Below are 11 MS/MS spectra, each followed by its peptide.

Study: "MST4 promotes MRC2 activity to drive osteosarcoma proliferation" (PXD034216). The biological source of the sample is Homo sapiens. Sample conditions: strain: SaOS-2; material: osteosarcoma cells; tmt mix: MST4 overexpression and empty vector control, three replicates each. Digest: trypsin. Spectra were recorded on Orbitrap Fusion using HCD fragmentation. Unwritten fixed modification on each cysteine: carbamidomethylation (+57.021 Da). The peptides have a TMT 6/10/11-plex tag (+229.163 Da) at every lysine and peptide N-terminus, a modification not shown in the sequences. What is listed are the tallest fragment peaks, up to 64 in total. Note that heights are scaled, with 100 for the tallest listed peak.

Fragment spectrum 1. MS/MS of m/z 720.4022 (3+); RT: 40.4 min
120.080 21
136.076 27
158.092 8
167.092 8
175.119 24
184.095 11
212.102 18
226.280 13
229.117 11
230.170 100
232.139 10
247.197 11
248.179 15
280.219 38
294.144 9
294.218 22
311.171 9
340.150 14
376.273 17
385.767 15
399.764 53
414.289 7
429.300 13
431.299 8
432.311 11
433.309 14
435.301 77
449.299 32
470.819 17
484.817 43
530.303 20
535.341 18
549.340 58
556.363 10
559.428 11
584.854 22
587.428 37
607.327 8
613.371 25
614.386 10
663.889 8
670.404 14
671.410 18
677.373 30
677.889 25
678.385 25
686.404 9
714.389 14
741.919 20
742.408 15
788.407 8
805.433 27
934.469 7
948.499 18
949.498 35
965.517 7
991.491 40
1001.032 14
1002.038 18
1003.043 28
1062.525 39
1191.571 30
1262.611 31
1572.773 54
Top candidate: KPNVAEAGEQFGQLGR
How sure: 0.99
Modifications: only the fixed ones
Calculated mass: 2158.1900 Da
Matched intensity: 60%
Backbone bonds with an ion: 12 of 15
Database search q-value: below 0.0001
From protein: 40-kDa huntingtin-associated protein (F8A1, P23610)
Location: 40-55
Species: Homo sapiens
Annotation: 175.119 is y1+; 232.139 is y2+; 530.303 is y5+; 677.373 is y6+; 805.433 is y7+; 934.469 is y8+; 991.491 is y9+; 1062.525 is y10+; 1191.571 is y11+; 1262.611 is y12+; 1572.773 is y15+; 587.428 is b1+; 294.218 is b1++; 399.764 is b3++; 449.299 is b4++; 484.817 is b5++; 549.340 is b6++; 584.854 is b7++; 613.371 is b8++; 677.889 is b9++; 741.919 is b10++; 158.092 is y1-NH3+; 788.407 is y7-NH3+; 559.428 is a1+; 714.389 is p-H2O+++; 212.102 is int PN; 311.171 is int PNV; 120.080 is imm F; 230.170 is whole tag; 678.385 is b9++ iso1

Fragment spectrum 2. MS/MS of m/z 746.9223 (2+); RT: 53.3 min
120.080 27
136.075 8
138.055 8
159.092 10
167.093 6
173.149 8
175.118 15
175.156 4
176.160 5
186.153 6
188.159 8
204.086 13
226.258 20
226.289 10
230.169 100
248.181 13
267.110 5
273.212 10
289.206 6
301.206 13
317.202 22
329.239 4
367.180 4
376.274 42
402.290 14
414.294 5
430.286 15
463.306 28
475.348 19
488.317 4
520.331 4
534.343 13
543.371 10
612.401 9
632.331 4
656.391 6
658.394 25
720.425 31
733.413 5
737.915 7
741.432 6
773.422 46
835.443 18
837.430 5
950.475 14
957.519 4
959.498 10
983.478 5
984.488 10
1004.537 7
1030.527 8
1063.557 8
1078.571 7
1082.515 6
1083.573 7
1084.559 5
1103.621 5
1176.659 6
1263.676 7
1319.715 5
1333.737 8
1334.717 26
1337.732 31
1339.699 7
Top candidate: SLLDDWASK
How sure: 0.99
Modifications: only the fixed ones
Calculated mass: 1491.8339 Da
Matched intensity: 52%
Backbone bonds with an ion: 8 of 8
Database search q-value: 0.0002
From protein: Microtubule-actin cross-linking factor 1, isoforms 1/2/3/4/5 (MACF1, Q9UPN3)
Location: 4371-4379
Species: Homo sapiens
Annotation: 376.274 is y1+; 463.306 is y2+; 534.343 is y3+; 720.425 is y4+; 835.443 is y5+; 950.475 is y6+; 1063.557 is y7+; 1176.659 is y8+; 317.202 is b1+; 430.286 is b2+; 543.371 is b3+; 658.394 is b4+; 773.422 is b5+; 959.498 is b6+; 1030.527 is b7+; 289.206 is a1+; 402.290 is a2+; 737.915 is p-H2O++; 159.092 is imm W; 230.169 is whole tag

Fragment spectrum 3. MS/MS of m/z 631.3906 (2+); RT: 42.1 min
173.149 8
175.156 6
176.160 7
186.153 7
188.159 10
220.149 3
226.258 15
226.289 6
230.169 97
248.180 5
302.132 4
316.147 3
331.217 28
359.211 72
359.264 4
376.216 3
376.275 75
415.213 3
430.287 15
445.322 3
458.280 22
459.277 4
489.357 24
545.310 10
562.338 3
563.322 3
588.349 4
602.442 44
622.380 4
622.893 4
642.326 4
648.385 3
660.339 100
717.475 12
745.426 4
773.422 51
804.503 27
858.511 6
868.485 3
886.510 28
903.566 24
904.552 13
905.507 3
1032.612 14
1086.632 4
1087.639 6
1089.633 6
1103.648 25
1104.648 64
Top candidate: EVSDLIK
How sure: 0.99
Modifications: only the fixed ones
Calculated mass: 1260.7695 Da
Matched intensity: 73%
Backbone bonds with an ion: 6 of 6
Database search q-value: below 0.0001
From protein: Nuclear pore complex protein Nup205 (NUP205, Q92621)
Location: 216-222
Species: Homo sapiens
Annotation: 376.275 is y1+; 489.357 is y2+; 602.442 is y3+; 717.475 is y4+; 804.503 is y5+; 903.566 is y6+; 359.211 is b1+; 458.280 is b2+; 545.310 is b3+; 660.339 is b4+; 773.422 is b5+; 886.510 is b6+; 642.326 is b4-H2O+; 868.485 is b6-H2O+; 331.217 is a1+; 430.287 is a2+; 745.426 is a5+; 858.511 is a6+; 622.380 is p-H2O++; 302.132 is int VSD; 230.169 is whole tag

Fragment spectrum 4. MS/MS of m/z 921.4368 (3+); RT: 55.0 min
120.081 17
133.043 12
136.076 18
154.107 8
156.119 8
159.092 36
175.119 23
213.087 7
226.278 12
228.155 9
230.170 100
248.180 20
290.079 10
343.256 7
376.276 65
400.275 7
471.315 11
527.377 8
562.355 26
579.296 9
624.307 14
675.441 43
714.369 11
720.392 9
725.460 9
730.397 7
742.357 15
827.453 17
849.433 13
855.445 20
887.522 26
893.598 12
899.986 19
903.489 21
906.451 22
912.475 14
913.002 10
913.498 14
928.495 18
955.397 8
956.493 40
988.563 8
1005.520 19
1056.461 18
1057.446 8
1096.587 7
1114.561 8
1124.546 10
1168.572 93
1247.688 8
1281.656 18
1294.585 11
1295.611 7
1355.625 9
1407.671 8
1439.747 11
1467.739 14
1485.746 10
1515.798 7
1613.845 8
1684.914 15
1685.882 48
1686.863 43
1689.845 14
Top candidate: QSFQEGVCEIWLTSEDTGAYGR
How sure: 0.90
Modifications: only the fixed ones
Calculated mass: 2761.2856 Da
Matched intensity: 30%
Backbone bonds with an ion: 10 of 21
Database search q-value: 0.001
From protein: Threonylcarbamoyladenosine tRNA methylthiotransferase (CDKAL1, Q5VV42)
Location: 244-265
Species: Homo sapiens
Annotation: 175.119 is y1+; 624.307 is y6+; 955.397 is y9+; 1056.461 is y10+; 1355.625 is y12+; 720.392 is b4+; 849.433 is b5+; 906.451 is b6+; 1005.520 is b7+; 1294.585 is b9+; 1407.671 is b10+; 1689.845 is b12-NH3+; 120.081 is imm F; 133.043 is imm C(cam); 136.076 is imm Y; 159.092 is imm W; 230.170 is whole tag

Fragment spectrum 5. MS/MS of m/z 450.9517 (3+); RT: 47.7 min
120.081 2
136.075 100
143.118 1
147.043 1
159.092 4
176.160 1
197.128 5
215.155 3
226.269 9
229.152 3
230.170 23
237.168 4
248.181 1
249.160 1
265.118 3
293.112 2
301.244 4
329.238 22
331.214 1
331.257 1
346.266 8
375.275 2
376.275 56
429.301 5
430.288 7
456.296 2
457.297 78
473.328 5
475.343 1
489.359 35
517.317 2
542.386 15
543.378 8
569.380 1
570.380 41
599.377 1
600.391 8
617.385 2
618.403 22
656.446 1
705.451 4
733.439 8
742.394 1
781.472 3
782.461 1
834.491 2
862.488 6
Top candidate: VQLYELK
How sure: 0.98
Modifications: only the fixed ones
Calculated mass: 1349.8324 Da
Matched intensity: 85%
Backbone bonds with an ion: 6 of 6
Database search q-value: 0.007
From protein: Pre-mRNA-splicing factor 38B (PRPF38B, Q5VTL8)
Location: 74-80
Species: Homo sapiens
Annotation: 376.275 is y1+; 489.359 is y2+; 618.403 is y3+; 781.472 is y4+; 329.238 is b1+; 457.297 is b2+; 570.380 is b3+; 733.439 is b4+; 862.488 is b5+; 600.391 is y3-H2O+; 301.244 is a1+; 429.301 is a2+; 542.386 is a3+; 705.451 is a4+; 834.491 is a5+; 265.118 is int YE-CO; 293.112 is int YE; 136.075 is imm Y; 230.170 is whole tag

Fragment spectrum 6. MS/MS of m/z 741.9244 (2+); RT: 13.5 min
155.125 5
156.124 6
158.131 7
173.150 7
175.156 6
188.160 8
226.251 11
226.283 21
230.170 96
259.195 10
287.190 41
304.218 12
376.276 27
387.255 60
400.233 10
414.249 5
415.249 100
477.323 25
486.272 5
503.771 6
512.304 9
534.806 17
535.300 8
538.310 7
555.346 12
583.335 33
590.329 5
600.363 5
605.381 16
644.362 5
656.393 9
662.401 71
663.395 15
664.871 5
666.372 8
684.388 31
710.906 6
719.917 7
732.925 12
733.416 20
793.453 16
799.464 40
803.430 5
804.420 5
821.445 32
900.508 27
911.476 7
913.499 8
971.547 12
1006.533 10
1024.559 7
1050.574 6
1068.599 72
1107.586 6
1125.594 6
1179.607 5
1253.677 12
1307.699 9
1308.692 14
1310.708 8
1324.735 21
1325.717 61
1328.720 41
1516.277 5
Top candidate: GQPATHGQTK
How sure: 0.99
Modifications: only the fixed ones
Calculated mass: 1481.8356 Da
Matched intensity: 71%
Backbone bonds with an ion: 9 of 9
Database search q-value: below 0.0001
From protein: Large ribosomal subunit protein uL3m (MRPL3, P09001)
Location: 226-235
Species: Homo sapiens
Annotation: 376.276 is y1+; 477.323 is y2+; 605.381 is y3+; 662.401 is y4+; 799.464 is y5+; 400.233 is y5++; 900.508 is y6+; 971.547 is y7+; 486.272 is y7++; 1068.599 is y8+; 534.806 is y8++; 287.190 is b1+; 415.249 is b2+; 512.304 is b3+; 583.335 is b4+; 684.388 is b5+; 821.445 is b6+; 1006.533 is b8+; 503.771 is b8++; 1107.586 is b9+; 1050.574 is y8-H2O+; 666.372 is b5-H2O+; 803.430 is b6-H2O+; 804.420 is b6-NH3+; 259.195 is a1+; 387.255 is a2+; 555.346 is a4+; 656.393 is a5+; 793.453 is a6+; 732.925 is p-H2O++; 733.416 is p-NH3++; 230.170 is whole tag

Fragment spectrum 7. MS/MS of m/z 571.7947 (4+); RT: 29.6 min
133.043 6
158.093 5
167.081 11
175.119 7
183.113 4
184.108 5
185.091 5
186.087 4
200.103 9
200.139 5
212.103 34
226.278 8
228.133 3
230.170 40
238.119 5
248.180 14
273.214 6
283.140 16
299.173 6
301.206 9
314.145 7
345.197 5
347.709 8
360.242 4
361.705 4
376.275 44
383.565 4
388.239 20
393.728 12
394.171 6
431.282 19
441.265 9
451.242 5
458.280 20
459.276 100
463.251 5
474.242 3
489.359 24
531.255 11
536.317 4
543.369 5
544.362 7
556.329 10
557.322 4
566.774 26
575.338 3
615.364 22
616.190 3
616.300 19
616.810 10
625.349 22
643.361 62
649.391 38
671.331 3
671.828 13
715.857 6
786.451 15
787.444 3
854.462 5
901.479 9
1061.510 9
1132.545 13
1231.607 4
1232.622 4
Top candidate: ASAPSPNAQVACDHCLK
How sure: 0.99
Modifications: only the fixed ones
Calculated mass: 2283.1506 Da
Matched intensity: 81%
Backbone bonds with an ion: 14 of 16
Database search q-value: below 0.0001
From protein: E3 ubiquitin/ISG15 ligase TRIM25 (TRIM25, Q14258)
Location: 96-112
Species: Homo sapiens
Annotation: 376.275 is y1+; 489.359 is y2+; 649.391 is y3+; 786.451 is y4+; 393.728 is y4++; 901.479 is y5+; 451.242 is y5++; 1061.510 is y6+; 531.255 is y6++; 1132.545 is y7+; 566.774 is y7++; 1231.607 is y8+; 715.857 is y10++; 301.206 is b1+; 388.239 is b2+; 459.276 is b3+; 556.329 is b4+; 643.361 is b5+; 854.462 is b7+; 671.331 is y9-H2O++; 671.828 is y9-NH3++; 441.265 is b3-H2O+; 625.349 is b5-H2O+; 273.214 is a1+; 360.242 is a2+; 431.282 is a3+; 615.364 is a5+; 158.093 is int NA-CO; 167.081 is int PS-H2O; 184.108 is int PN-CO; 185.091 is int PS; 186.087 is int NA; 200.103 is int AQ; 200.139 is int QV-CO; 212.103 is int PN; 228.133 is int QV; 283.140 is int PNA; 299.173 is int AQV; 314.145 is int NAQ; 133.043 is imm C(cam); 230.170 is whole tag

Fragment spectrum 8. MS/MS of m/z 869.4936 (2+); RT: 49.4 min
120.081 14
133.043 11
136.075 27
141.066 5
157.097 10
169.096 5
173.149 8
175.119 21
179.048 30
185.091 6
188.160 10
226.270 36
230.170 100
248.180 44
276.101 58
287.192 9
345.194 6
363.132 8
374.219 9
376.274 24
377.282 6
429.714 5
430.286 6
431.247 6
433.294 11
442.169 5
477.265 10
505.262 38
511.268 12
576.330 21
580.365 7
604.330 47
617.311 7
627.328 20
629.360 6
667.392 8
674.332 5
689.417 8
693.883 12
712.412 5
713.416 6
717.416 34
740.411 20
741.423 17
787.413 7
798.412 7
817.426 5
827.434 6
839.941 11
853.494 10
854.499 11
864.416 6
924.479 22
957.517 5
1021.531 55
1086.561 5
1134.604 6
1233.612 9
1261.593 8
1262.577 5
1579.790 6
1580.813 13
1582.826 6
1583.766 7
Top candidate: SANDGIVAEYLK
How sure: 0.90
Modifications: only the fixed ones
Calculated mass: 1736.9714 Da
Matched intensity: 18%
Backbone bonds with an ion: 6 of 11
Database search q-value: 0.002
From protein: Zinc finger C3H1 domain-containing protein (ZFC3H1, O60293)
Location: 1507-1518
Species: Homo sapiens
Annotation: 376.274 is y1+; 617.311 is b4+; 674.332 is b5+; 787.413 is b6+; 957.517 is b8+; 1086.561 is b9+; 136.075 is imm Y; 230.170 is whole tag

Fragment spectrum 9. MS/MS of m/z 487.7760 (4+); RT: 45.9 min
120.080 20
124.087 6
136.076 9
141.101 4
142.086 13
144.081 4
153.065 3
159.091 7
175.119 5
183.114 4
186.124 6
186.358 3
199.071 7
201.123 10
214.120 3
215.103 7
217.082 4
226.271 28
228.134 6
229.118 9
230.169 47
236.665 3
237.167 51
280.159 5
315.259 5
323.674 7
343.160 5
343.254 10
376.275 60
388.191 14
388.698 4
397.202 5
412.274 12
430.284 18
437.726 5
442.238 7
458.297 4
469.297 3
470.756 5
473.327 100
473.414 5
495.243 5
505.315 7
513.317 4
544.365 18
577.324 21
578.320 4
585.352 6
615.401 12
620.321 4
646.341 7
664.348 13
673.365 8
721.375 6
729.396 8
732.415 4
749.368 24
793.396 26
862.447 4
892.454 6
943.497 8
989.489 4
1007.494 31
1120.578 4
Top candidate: ISM[Oxidation]SEVDLNVAAPK
How sure: 0.99
Modifications: oxidation on M3
Calculated mass: 1947.0753 Da
Matched intensity: 66%
Backbone bonds with an ion: 11 of 13
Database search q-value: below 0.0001
From protein: Neuroblast differentiation-associated protein AHNAK (AHNAK, Q09666)
Location: 569-582
Species: Homo sapiens
Annotation: 376.275 is y1+; 473.327 is y2+; 237.167 is y2++; 544.365 is y3+; 615.401 is y4+; 343.254 is b1+; 430.284 is b2+; 577.324 is b3+; 664.348 is b4+; 793.396 is b5+; 1007.494 is b7+; 1120.578 is b8+; 412.274 is b2-H2O+; 646.341 is b4-H2O+; 729.396 is b5-CH4SO+; 943.497 is b7-CH4SO+; 315.259 is a1+; 186.124 is int NV-CO; 199.071 is int SE-H2O; 201.123 is int EV-CO; 214.120 is int NV; 215.103 is int VD; 217.082 is int SE; 228.134 is int LN; 229.118 is int EV; 343.160 is int DLN; 230.169 is whole tag

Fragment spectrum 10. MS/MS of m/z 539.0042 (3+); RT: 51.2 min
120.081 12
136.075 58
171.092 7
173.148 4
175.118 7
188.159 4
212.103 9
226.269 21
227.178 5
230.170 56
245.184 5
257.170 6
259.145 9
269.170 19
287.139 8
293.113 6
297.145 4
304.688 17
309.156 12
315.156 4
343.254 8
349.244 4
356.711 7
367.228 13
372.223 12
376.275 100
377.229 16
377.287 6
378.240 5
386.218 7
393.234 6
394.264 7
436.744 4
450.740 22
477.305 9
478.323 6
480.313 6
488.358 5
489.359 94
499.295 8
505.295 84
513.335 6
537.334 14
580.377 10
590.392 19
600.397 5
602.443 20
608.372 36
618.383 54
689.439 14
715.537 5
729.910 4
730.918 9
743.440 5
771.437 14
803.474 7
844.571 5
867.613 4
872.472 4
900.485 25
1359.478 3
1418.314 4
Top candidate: HLGAYELLLK
How sure: 0.99
Modifications: only the fixed ones
Calculated mass: 1613.9911 Da
Matched intensity: 55%
Backbone bonds with an ion: 9 of 9
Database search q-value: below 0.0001
From protein: Inter-alpha-trypsin inhibitor heavy chain H4 (ITIH4, Q3T052)
Location: 154-163
Species: Bos taurus
Annotation: 376.275 is y1+; 489.359 is y2+; 245.184 is y2++; 602.443 is y3+; 844.571 is y5+; 367.228 is b1+; 480.313 is b2+; 537.334 is b3+; 269.170 is b3++; 608.372 is b4+; 304.688 is b4++; 771.437 is b5+; 386.218 is b5++; 900.485 is b6+; 450.740 is b6++; 580.377 is a4+; 743.440 is a5+; 293.113 is int YE; 136.075 is imm Y; 230.170 is whole tag

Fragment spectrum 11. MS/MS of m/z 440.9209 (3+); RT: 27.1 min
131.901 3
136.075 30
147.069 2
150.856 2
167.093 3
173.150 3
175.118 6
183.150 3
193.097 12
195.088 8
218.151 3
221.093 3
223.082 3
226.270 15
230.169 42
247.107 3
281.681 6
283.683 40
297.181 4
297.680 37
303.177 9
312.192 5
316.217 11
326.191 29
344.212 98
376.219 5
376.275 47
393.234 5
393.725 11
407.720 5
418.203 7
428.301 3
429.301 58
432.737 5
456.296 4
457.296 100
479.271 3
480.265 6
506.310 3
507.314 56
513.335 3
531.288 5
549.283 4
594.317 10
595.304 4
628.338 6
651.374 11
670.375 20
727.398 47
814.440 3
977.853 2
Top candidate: NIHGYMK
How sure: 0.99
Modifications: only the fixed ones
Calculated mass: 1319.7426 Da
Matched intensity: 76%
Backbone bonds with an ion: 6 of 6
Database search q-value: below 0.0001
From protein: DNA repair protein RAD50 (RAD50, Q92878)
Location: 953-959
Species: Homo sapiens
Annotation: 376.275 is y1+; 507.314 is y2+; 670.375 is y3+; 727.398 is y4+; 344.212 is b1+; 457.296 is b2+; 297.680 is b3++; 651.374 is b4+; 326.191 is b4++; 814.440 is b5+; 407.720 is b5++; 316.217 is a1+; 429.301 is a2+; 167.093 is int HG-CO; 193.097 is int GY-CO; 195.088 is int HG; 221.093 is int GY; 136.075 is imm Y; 230.169 is whole tag